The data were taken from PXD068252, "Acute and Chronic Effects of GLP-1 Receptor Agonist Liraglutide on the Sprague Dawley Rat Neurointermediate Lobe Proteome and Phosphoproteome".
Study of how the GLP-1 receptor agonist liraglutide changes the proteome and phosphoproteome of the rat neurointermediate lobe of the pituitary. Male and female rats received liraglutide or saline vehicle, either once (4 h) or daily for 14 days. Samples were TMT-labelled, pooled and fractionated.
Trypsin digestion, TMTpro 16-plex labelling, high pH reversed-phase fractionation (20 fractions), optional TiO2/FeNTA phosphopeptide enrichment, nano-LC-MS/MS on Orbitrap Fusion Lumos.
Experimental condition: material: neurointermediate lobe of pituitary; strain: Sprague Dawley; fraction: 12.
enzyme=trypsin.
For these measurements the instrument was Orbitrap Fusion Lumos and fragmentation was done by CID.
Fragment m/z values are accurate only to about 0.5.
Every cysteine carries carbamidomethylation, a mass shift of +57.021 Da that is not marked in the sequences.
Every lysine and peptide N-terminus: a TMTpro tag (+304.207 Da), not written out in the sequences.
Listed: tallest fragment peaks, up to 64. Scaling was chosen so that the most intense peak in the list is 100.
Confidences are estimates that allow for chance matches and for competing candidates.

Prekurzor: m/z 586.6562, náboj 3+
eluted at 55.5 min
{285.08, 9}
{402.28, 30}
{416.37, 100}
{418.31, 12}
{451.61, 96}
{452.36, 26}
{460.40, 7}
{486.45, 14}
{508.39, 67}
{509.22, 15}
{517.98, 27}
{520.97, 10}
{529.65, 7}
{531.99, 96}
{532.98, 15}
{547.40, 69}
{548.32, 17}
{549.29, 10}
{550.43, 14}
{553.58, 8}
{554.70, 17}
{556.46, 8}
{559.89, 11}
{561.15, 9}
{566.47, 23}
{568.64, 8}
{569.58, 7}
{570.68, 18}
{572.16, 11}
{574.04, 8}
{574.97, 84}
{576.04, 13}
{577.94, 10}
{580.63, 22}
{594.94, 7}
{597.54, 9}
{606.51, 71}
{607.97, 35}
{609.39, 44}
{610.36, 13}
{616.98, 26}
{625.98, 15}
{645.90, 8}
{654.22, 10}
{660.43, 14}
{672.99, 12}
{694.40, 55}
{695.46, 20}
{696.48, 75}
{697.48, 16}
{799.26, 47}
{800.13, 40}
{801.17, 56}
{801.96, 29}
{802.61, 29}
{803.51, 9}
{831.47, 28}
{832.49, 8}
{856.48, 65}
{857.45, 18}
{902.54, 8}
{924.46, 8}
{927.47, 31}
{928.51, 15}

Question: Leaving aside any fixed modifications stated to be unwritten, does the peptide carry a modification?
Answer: Modifications to report: none.

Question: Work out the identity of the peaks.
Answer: y2 +GK (508.39), y3 +T (609.39), y4 +S (696.48), y5 +C (856.48), y6 +A (927.47), y8^2 +FH (606.51), b1 +L (418.31), b2 +E (547.40), b3 +F (694.40), b4 +H (831.47), b4^2 (416.37), b5 +A (902.54), b5^2 (451.61), b6^2 +C (531.99), b8^2 +ST (625.98), b7-H2O^2 (566.47), b8-H2O^2 (616.98), y2+i (509.22), b2+i (548.32), y3+i (610.36), b3+i (695.46), y4+i (697.48), b4+i (832.49), y5+i (857.45), y6+i (928.51)

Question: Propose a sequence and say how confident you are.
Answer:
* LEFHACSTGK (0.99)

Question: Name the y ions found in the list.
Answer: y2, y3, y4, y5, y6 and y8.